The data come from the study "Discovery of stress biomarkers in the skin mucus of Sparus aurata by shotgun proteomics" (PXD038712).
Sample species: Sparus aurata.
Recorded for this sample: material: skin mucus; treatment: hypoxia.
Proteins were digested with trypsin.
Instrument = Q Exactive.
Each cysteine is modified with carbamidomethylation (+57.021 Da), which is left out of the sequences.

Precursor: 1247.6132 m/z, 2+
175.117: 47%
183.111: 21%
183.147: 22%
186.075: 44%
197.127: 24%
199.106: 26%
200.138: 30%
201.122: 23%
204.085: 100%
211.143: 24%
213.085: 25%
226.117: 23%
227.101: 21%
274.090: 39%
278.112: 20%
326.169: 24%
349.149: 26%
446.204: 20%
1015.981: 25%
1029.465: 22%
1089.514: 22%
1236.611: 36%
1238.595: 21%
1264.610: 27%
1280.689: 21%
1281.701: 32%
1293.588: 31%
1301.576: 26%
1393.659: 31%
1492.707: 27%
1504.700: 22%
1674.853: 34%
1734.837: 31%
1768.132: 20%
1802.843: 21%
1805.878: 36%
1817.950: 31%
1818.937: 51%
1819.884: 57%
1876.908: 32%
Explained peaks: 1264.610: y11 | 1393.659: y12 | 1492.707: y13 | 1734.837: y15 | 1805.878: y16 | 1876.908: y17 | 200.138: b2 | 446.204: b4 | 1802.843: b17 | 1015.981: b19++ | 1089.514: b20++ | 183.111: b2-NH3 | 1238.595: precursor-H2O++
Rank 1: AKMDATAAELVEERDTALDFLGQ - 99%
Chemical formula: C106H172N28O39S
Precursor error: +2.5 ppm
Cleavages seen: 11 of 22
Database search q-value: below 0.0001
Protein's organism: Sparus aurata
Order not shown by the fragments: A1-K2, M3-D4, A5-T6, E9-L10, E13-A17, L18-D19, L21-Q23